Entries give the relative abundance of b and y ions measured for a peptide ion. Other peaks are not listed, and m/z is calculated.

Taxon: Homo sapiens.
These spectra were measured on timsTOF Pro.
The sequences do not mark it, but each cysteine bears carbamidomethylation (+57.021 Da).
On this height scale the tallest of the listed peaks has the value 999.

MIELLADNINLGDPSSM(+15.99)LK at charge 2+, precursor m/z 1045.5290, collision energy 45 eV
245.132 569 b2
374.174 999 b3
407.232 243 y3
487.258 589 b4
494.264 179 y4
581.296 187 y5
600.343 398 b5
671.380 247 b6
678.349 585 y6
786.407 275 b7
793.376 318 y7
850.398 314 y8
900.450 290 b8
963.482 243 y9
1013.534 44 b9
1077.525 84 y10
1127.577 151 b10
1190.609 159 y11
1240.661 84 b11
1304.651 195 y12
1412.709 92 b13
1419.678 187 y13
1490.716 171 y14
1603.800 111 y15

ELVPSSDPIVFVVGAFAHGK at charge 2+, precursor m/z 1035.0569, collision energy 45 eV
204.134 599 y2
243.134 609 b2
341.193 709 y3
342.202 819 b3
412.230 390 y4
439.255 629 b4
559.299 709 y5
613.319 739 b6
630.336 969 y6
687.357 869 y7
728.346 999 b7
786.426 569 y8
885.494 280 y9
938.483 420 b9
1032.562 669 y10
1037.551 480 b10
1131.631 380 y11
1184.620 250 b11
1244.715 669 y12
1341.768 280 y13

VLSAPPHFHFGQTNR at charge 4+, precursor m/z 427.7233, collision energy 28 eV
289.162 566 y2
390.210 360 y3
430.212 393 y7²⁺
503.746 613 y8²⁺
518.268 73 y4
572.276 200 y9²⁺
575.290 999 y5
620.802 713 y10²⁺
669.329 659 y11²⁺
722.358 539 y6
859.417 659 y7
1006.485 240 y8
1143.544 393 y9
1240.597 340 y10

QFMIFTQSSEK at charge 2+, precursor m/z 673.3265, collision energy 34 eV
450.219 746 y4
520.259 915 b4
578.278 554 y5
679.326 325 y6
826.394 530 y7
939.478 132 y8
983.466 999 b8
1070.498 361 b9
1070.519 541 y9

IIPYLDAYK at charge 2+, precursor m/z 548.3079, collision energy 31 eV
310.176 368 y2
381.213 493 y3
496.240 902 y4
609.324 742 y5
772.388 569 y6
869.440 999 y7
982.524 90 y8

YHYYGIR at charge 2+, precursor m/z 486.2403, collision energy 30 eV
288.203 60 y2
301.130 225 b2
345.224 230 y3
464.193 290 b3
508.288 471 y4
671.351 999 y5
684.278 78 b5
808.410 209 y6

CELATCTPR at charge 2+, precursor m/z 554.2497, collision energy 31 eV
272.172 149 y2
290.081 300 b2
373.219 178 y3
403.165 478 b3
474.202 92 b4
533.250 67 y4
575.249 130 b5
634.298 640 y5
705.335 999 y6
818.419 654 y7
947.461 122 y8

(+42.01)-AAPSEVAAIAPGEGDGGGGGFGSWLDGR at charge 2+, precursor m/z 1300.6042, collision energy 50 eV
282.145 448 b3
347.167 496 y3
460.251 288 y4
498.219 208 b5
597.288 607 b6
646.331 416 y5
668.325 999 b7
733.363 96 y6
739.362 919 b8
790.384 671 y7
852.446 576 b9
923.483 208 b10
937.453 496 y8
1165.538 352 y12
1394.608 80 y15
1677.725 88 y18

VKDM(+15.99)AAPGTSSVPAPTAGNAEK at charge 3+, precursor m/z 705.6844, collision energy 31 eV
394.201 788 y8²⁺
429.719 726 y9²⁺
444.218 540 b9²⁺
478.246 720 y10²⁺
487.734 478 b10²⁺
490.233 161 b4
518.257 335 y5
531.250 559 b11²⁺
561.270 391 b5
580.784 416 b12²⁺
589.294 354 y6
629.311 348 b13²⁺
632.307 881 b6
690.342 434 y7
729.360 205 b7
742.373 285 y16²⁺
786.381 285 b8
787.394 552 y8
858.432 87 y9
887.429 509 b9
955.484 999 y10
974.461 168 b10
1054.553 180 y11
1061.493 341 b11
1141.585 155 y12
1160.562 254 b12

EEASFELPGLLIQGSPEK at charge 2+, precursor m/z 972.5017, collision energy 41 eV
259.092 423 b2
373.208 508 y3
417.162 508 b4
460.240 550 y4
517.262 347 y5
564.230 347 b5
645.320 203 y6
693.273 533 b6
758.404 356 y7
806.357 999 b7
871.488 406 y8
1041.594 415 y10
1073.515 195 b10
1138.647 593 y11
1251.731 474 y12
1380.773 542 y13
1527.842 457 y14

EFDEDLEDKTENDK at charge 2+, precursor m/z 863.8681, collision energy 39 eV
262.140 444 y2
277.118 204 b2
376.183 407 y3
392.145 731 b3
505.225 796 y4
521.188 462 b4
606.273 370 y5
636.215 814 b5
734.368 703 y6
749.299 999 b6
849.395 351 y7
878.341 139 b7
978.437 731 y8
993.368 453 b8
1091.521 370 y9
1206.548 509 y10
1465.597 213 b12

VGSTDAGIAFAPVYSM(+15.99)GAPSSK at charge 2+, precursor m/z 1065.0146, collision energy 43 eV
234.145 470 y2
321.177 494 y3
418.230 470 y4
460.204 552 b5
531.241 552 b6
546.288 670 y6
588.262 306 b7
701.346 317 b8
772.384 999 b9
780.356 294 y8
919.452 270 b10
943.419 494 y9
990.489 447 b11
1139.540 505 y11
1210.577 411 y12
1357.646 259 y13
1428.683 118 y14
1436.706 270 b15
1541.767 141 y15
1669.825 141 y17

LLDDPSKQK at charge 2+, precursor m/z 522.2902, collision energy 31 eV
342.202 999 b3
554.282 523 b5
702.378 583 y6
817.405 820 y7
897.468 274 b8
930.489 476 y8